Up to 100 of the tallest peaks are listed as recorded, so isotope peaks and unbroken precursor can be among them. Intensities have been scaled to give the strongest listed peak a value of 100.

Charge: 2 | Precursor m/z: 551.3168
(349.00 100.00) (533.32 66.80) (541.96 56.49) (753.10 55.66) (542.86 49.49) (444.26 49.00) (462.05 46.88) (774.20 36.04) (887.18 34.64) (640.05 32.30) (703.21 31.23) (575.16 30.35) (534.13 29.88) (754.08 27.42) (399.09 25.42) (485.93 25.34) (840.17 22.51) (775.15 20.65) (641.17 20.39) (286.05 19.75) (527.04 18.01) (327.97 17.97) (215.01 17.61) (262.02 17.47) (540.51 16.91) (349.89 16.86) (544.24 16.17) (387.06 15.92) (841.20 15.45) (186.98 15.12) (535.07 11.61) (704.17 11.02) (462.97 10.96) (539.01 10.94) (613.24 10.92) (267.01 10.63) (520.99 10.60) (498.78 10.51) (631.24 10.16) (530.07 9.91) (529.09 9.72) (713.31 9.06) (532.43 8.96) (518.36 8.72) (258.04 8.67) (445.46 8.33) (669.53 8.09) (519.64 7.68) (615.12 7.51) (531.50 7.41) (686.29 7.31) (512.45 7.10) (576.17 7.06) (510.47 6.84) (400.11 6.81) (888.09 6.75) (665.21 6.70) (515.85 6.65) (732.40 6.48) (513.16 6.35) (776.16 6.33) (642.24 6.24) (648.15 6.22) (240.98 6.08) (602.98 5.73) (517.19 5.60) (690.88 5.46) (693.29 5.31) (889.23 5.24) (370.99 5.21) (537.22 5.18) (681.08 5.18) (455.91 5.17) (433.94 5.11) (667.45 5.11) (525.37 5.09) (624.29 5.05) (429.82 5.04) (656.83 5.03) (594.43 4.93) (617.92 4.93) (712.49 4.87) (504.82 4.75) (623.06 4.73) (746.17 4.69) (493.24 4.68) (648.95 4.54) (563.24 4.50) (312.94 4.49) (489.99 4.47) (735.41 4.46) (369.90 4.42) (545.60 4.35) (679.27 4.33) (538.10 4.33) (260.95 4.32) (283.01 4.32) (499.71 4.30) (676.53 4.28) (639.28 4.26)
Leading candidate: DVIAQIISSR
Confidence in the match: almost certain, 99%
Mods: none; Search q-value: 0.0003
Marked peaks:
- y2, 262.02
- y3, 349.00
- y4, 462.05
- y5, 575.16
- y6, 703.21
- y7, 774.20
- y8, 887.18
- y8(2+), 444.26
- b2, 215.01
- b3, 327.97
- b4, 399.09
- b5, 527.04
- b6, 640.05
- b7, 753.10
- b8, 840.17
- b6-17, 623.06
- a2, 186.98
- a4, 370.99
- p-18(2+), 541.96
- b4 M+1, 400.11
- y4 M+1, 462.97
- y5 M+1, 576.17
- y6 M+1, 704.17
- b7 M+1, 754.08
- y7 M+1, 775.15
- b8 M+1, 841.20
- y8 M+1, 888.09

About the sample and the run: The protease here was trypsin. The spectra were recorded with CID fragmentation. Fragment m/z values are accurate only to about 0.5.